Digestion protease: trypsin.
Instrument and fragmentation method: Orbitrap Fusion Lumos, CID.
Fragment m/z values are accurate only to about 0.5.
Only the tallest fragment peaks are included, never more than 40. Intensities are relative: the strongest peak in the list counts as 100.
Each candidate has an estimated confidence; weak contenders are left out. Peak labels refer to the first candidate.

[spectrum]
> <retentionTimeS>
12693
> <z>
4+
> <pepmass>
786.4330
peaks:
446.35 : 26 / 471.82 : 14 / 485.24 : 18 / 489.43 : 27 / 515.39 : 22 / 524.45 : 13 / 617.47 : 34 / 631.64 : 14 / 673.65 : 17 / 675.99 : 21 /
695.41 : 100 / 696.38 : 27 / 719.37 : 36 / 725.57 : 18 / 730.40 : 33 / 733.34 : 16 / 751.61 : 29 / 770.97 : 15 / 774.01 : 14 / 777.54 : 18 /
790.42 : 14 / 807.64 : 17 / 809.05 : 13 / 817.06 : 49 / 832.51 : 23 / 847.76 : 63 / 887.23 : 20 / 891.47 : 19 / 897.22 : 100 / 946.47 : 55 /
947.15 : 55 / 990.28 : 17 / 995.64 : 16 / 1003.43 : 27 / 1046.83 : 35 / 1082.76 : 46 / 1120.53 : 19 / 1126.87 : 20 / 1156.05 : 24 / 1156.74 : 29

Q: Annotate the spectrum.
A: y4 at 485.24 | y14^3+ at 631.64 | y6 at 695.41 | y6 isotope at 696.38 | b5 at 719.37 | b12^2+ at 725.57 | y17^3+ at 751.61 | b6 at 790.42 | y19^3+ at 809.05 | b18^3+ at 817.06 | y7 at 832.51 | y12^2+ at 847.76 | b7 at 891.47 | y13^2+ at 897.22 | y14^2+ at 946.47 | y15^2+ at 1003.43 | y16^2+ at 1046.83 | b16^2+ at 1082.76 | b9-H2O at 1120.53 | y17^2+ at 1126.87 | b17^2+ at 1156.05

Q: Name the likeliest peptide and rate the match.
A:
1. [TMT6plex]-GLGFDATC[Carbamidomethyl]SLVVLDK[TMT6plex]EFHPLPVNR 99%

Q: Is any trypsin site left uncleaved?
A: Missed after K15; count 1.

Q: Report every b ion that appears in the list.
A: b5, b6, b7, b12, b16, b17 and b18.